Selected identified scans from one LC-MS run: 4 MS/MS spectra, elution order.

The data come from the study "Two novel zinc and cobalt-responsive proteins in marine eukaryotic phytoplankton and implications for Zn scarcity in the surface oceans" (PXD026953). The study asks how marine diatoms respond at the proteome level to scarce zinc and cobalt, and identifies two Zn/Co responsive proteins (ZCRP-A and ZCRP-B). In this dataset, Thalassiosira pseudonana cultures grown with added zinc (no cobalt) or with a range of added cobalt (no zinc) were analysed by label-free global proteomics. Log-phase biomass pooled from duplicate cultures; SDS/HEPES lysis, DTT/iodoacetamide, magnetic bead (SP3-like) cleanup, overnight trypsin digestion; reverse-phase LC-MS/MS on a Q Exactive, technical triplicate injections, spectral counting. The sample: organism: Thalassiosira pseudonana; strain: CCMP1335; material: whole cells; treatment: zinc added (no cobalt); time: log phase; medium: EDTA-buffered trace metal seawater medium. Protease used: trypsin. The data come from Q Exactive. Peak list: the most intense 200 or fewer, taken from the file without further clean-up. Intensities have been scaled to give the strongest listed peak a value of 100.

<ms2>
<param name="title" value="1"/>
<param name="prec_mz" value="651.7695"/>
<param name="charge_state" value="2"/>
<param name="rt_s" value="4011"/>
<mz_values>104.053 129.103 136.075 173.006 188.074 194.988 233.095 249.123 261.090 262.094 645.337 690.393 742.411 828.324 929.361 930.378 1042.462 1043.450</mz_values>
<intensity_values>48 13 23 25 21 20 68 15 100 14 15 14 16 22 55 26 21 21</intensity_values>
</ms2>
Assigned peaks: y(6) 828.32, y(7) 929.36, y(8) 1042.46, b(2) 261.09, y(1)-H2O 129.10, a(2) 233.10, M immonium 104.05, Y immonium 136.08, b(2) 13C 262.09
Match: MEITC[+57.0215]DNEYK, probability 0.90
Mass error: -1.8 ppm | Observed mass: 1301.524 Da

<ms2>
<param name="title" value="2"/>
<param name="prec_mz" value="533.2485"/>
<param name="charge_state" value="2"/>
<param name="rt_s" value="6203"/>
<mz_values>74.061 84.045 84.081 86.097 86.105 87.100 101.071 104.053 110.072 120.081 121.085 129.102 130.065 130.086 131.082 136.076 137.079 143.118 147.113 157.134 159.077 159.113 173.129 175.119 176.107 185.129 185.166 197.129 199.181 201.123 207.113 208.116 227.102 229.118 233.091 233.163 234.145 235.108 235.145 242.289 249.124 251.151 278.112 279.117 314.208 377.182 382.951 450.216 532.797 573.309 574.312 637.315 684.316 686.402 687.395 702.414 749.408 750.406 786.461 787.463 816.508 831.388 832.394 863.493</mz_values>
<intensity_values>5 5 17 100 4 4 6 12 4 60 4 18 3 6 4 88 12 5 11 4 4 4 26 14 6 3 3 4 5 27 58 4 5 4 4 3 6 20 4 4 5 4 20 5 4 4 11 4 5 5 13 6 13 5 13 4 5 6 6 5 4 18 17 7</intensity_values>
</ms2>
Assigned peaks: y(1) 147.11, y(2) 234.15, y(4) 450.22, y(6) 684.32, y(7) 831.39, b(2) 235.11, y(1)-H2O 129.10, y(1)-NH3 130.09, a(2) 207.11, E-H2O immonium 84.05, K-NH3 immonium 84.08, F immonium 120.08, Y immonium 136.08, F immonium 13C 121.09, Y immonium 13C 137.08, a(2) 13C 208.12, y(7) 13C 832.39
Match: AYFSFSESK, probability 0.99
Mass error: +0.9 ppm | Observed mass: 1064.482 Da

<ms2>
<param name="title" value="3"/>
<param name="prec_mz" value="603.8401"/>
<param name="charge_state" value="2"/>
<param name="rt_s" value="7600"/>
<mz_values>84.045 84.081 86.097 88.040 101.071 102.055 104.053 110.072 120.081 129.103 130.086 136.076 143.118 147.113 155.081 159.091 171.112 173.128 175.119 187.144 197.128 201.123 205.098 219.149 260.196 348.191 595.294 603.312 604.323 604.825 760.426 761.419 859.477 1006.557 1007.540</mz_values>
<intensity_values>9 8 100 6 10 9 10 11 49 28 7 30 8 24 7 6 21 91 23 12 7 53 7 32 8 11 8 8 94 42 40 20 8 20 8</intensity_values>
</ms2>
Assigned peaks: y(1) 147.11, y(2) 260.20, y(8) 760.43, y(9) 859.48, y(10) 1006.56, b(2) 201.12, b(3) 348.19, y(1)-H2O 129.10, y(1)-NH3 130.09, a(2) 173.13, GL-CO internal 143.12, GL internal 171.11, K-NH3 immonium 84.08, L/I immonium 86.10, D immonium 88.04, F immonium 120.08
Match: TVFVGGGLTDLK, probability 0.90
Mass error: +0.0 ppm | Observed mass: 1205.666 Da

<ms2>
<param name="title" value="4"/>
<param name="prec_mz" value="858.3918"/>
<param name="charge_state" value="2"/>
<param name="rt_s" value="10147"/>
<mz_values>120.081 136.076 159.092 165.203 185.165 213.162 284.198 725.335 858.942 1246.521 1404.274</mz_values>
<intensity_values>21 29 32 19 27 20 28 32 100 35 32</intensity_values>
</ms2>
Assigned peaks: y(6) 725.34, y(10) 1246.52, b(2) 213.16, b(3) 284.20, a(2) 185.17, Y immonium 136.08, W immonium 159.09
Match: LVAWYDNEWGYSGR, probability 0.90
Mass error: -2.9 ppm | Observed mass: 1714.769 Da